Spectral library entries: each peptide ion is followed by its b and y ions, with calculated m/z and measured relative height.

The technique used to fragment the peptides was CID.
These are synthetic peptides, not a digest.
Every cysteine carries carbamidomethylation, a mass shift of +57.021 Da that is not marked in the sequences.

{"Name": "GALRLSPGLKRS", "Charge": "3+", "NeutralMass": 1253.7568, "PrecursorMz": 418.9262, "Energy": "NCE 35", "ms2": [[129.07, 0.050, "b2"], [242.15, 0.030, "b3"], [252.17, 0.040, "y4++"], [256.17, 0.010, "b5++"], [262.15, 0.030, "y2"], [280.68, 0.020, "y5++"], [299.69, 0.070, "b6++"], [329.21, 0.540, "y6++"], [348.21, 0.070, "b7++"], [372.72, 0.060, "y7++"], [376.72, 0.110, "b8++"], [390.25, 1.000, "y3"], [398.25, 0.250, "b4"], [429.26, 0.020, "y8++"], [433.27, 0.020, "b9++"], [497.31, 0.090, "b10++"], [503.33, 0.110, "y4"], [507.31, 0.060, "y9++"], [511.34, 0.050, "b5"], [560.35, 0.200, "y5"], [563.86, 0.250, "y10++"], [575.36, 0.010, "b11++"], [598.37, 0.270, "b6"], [599.37, 0.100, "y11++"], [657.40, 0.190, "y6"], [695.42, 0.010, "b7"], [744.44, 0.010, "y7"], [752.44, 0.060, "b8"], [865.53, 0.010, "b9"]]}

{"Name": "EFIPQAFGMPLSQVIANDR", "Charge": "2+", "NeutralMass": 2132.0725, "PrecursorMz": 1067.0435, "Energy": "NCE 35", "ms2": [[475.23, 0.040, "y4"], [588.31, 0.030, "y5"], [686.35, 0.020, "b6"], [687.38, 0.020, "y6"], [815.44, 0.020, "y7"], [833.42, 0.040, "b7"], [872.45, 1.000, "y16++"], [890.44, 0.010, "b8"], [902.47, 0.030, "y8"], [928.99, 0.070, "y17++"], [1021.48, 0.100, "b9"], [1112.61, 0.250, "y10"], [1231.62, 0.010, "b11"], [1243.65, 0.030, "y11"], [1300.67, 0.120, "y12"], [1447.74, 0.070, "y13"], [1518.77, 0.030, "y14"], [1545.78, 0.020, "b14"], [1658.86, 0.030, "b15"], [1729.90, 0.010, "b16"], [1743.88, 0.030, "y16"]]}

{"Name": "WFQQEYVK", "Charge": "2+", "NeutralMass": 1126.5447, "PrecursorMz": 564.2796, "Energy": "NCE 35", "ms2": [[246.18, 0.079, "y2"], [334.15, 0.263, "b2"], [409.24, 0.132, "y3"], [462.21, 0.079, "b3"], [538.29, 0.105, "y4"], [666.35, 0.263, "y5"], [719.31, 0.053, "b5"], [794.40, 1.000, "y6"], [882.38, 0.053, "b6"], [941.47, 0.184, "y7"], [981.45, 0.132, "b7"]]}

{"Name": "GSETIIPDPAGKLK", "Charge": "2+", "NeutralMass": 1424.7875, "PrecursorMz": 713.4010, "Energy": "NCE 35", "ms2": [[375.15, 0.030, "b4"], [413.25, 0.020, "y8++"], [445.31, 0.010, "y4"], [469.79, 0.240, "y9++"], [488.24, 0.120, "b5"], [526.33, 0.020, "y10++"], [576.85, 0.040, "y11++"], [583.81, 0.040, "b12++"], [601.32, 0.140, "b6"], [613.40, 0.500, "y6"], [641.37, 0.020, "y12++"], [684.89, 0.020, "y13++"], [728.43, 0.020, "y7"], [813.40, 0.040, "b8"], [825.48, 1.000, "y8"], [938.57, 0.470, "y9"], [1051.65, 0.060, "y10"], [1152.70, 0.020, "y11"], [1166.61, 0.010, "b12"], [1279.69, 0.020, "b13"]]}

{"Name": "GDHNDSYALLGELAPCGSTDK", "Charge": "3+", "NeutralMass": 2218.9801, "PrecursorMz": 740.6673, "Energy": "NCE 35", "ms2": [[363.19, 0.010, "y3"], [382.67, 0.040, "y7++"], [450.22, 0.010, "y4"], [487.20, 0.030, "b9++"], [507.24, 0.020, "y5"], [539.18, 0.020, "b5"], [543.75, 0.060, "b10++"], [567.76, 0.020, "y11++"], [572.26, 0.030, "b11++"], [624.30, 0.030, "y12++"], [636.78, 0.140, "b12++"], [667.27, 0.040, "y6"], [680.84, 0.020, "y13++"], [693.32, 0.440, "b13++"], [716.36, 0.040, "y14++"], [728.84, 1.000, "b14++"], [764.32, 0.860, "y7"], [777.37, 0.020, "b15++"], [797.89, 0.010, "y15++"], [835.36, 0.320, "y8"], [857.38, 0.030, "b16++"], [860.32, 0.020, "b8"], [885.89, 0.010, "b17++"], [929.41, 0.030, "b18++"], [948.45, 0.060, "y9"], [973.40, 0.040, "b9"], [979.93, 0.020, "b19++"], [1037.44, 0.030, "b20++"], [1077.49, 0.020, "y10"], [1086.49, 0.030, "b10"], [1134.51, 0.070, "y11"], [1272.55, 0.010, "b12"], [1456.67, 0.030, "b14"]]}

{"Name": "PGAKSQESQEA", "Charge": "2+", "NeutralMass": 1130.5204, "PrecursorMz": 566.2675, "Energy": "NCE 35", "ms2": [[219.10, 0.050, "y2"], [347.16, 0.030, "y3"], [354.21, 0.020, "b4"], [434.19, 0.070, "y4"], [441.25, 0.020, "b5"], [457.22, 0.140, "b9++"], [489.23, 0.070, "y9++"], [521.74, 1.000, "b10++"], [698.35, 0.230, "b7"], [778.32, 0.020, "y7"], [785.38, 0.100, "b8"], [913.44, 0.310, "b9"], [977.45, 0.040, "y9"]]}

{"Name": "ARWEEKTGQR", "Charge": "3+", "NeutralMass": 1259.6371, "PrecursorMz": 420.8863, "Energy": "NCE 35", "ms2": [[175.12, 0.096, "y1"], [228.15, 0.058, "b2"], [231.13, 0.096, "y4++"], [272.14, 0.038, "b4++"], [295.17, 0.077, "y5++"], [303.18, 0.077, "y2"], [360.20, 1.000, "y3"], [400.71, 0.115, "b6++"], [414.22, 0.269, "b3"], [451.23, 0.115, "b7++"], [461.25, 0.789, "y4"], [479.74, 0.019, "b8++"], [517.26, 0.077, "y8++"], [543.27, 0.711, "b4"], [543.77, 0.250, "b9++"], [589.34, 0.058, "y5"], [672.31, 0.404, "b5"], [800.40, 0.154, "b6"]]}

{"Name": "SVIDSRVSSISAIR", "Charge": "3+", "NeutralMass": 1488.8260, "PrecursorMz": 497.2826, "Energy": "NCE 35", "ms2": [[187.11, 0.070, "b2"], [300.19, 0.020, "b3"], [359.24, 0.020, "y3"], [379.21, 0.020, "b7++"], [422.73, 0.030, "b8++"], [446.27, 0.070, "y4"], [466.25, 0.010, "b9++"], [522.79, 0.030, "b10++"], [538.31, 0.020, "y10++"], [559.36, 0.030, "y5"], [566.30, 0.030, "b11++"], [595.83, 0.090, "y11++"], [646.39, 0.020, "y6"], [652.37, 1.000, "y12++"], [658.35, 0.010, "b6"], [733.42, 0.020, "y7"]]}